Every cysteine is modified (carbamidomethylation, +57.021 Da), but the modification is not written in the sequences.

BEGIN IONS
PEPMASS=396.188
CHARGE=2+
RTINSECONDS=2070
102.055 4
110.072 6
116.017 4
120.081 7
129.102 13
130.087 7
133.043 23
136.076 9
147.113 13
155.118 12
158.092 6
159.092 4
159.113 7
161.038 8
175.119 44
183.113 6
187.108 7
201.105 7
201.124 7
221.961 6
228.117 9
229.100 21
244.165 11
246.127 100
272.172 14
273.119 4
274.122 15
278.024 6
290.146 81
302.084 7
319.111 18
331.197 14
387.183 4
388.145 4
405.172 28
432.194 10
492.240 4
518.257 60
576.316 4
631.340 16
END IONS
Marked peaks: y1 +K 147.113, y5 518.257, y6 +I 631.340, b2 +CI 274.122, y1-H2O 129.102, y1-NH3 130.087, a1 133.043, a2 246.127, prec-H2O^2 387.183, imm. E 102.055
Top candidate: CIEGGQK
Match confidence: fairly high
Alternative assignments: none close
Chemical formula: C31H54N10O12S; Theoretical neutral mass: 790.3643 Da; Bond coverage: 3 of 6; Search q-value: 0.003; Organism: Mus musculus; Observed mass: 790.361 Da

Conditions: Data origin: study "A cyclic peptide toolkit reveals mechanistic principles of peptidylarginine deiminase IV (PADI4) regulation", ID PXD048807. The sample was sourced from Mus musculus. Sample details: strain: E14 mouse embryonic stem cells; material: cell lysate; genotype: stable expression of human PADI4; extract: cyclic peptide pull-down. Enzyme used for proteolysis: trypsin. The fragmentation method was HCD, and the measurements were made on Q Exactive.